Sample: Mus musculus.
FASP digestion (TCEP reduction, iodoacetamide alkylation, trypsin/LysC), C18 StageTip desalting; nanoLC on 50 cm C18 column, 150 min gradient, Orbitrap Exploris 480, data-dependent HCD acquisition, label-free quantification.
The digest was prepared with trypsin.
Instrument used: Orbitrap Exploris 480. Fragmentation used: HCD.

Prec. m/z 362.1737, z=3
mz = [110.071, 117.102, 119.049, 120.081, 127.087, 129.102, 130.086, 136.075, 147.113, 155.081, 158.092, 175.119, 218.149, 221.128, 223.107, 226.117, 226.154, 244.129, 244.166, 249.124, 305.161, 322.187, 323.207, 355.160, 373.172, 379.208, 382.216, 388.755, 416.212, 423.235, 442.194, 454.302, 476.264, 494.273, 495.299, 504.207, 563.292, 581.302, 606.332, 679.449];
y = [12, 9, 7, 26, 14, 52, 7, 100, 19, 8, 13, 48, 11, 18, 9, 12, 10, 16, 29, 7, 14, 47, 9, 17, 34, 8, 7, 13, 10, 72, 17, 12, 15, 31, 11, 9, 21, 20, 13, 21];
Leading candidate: DKEMSATFR - 99%
Elemental formula: C45H73N13O16S
Calculated mass: 1083.5019 Da
Error: -2.4 ppm
Share of listed intensity explained: 51%
Backbone bonds with an ion: 7 of 8
Measured neutral mass: 1083.499 Da
Order not fixed by the main ion series: D1-K2
Identified fragments: 120.081 imm(F) | 158.092 y1-NH3 | 175.119 y1 | 221.128 internal TF-CO | 226.117 b2-H2O | 244.129 b2 | 249.124 internal TF | 305.161 y2-NH3 | 322.187 y2 | 355.160 b3-H2O | 373.172 b3 | 423.235 y3 | 476.264 y4-H2O | 494.273 y4 | 504.207 b4 | 563.292 y5-H2O | 581.302 y5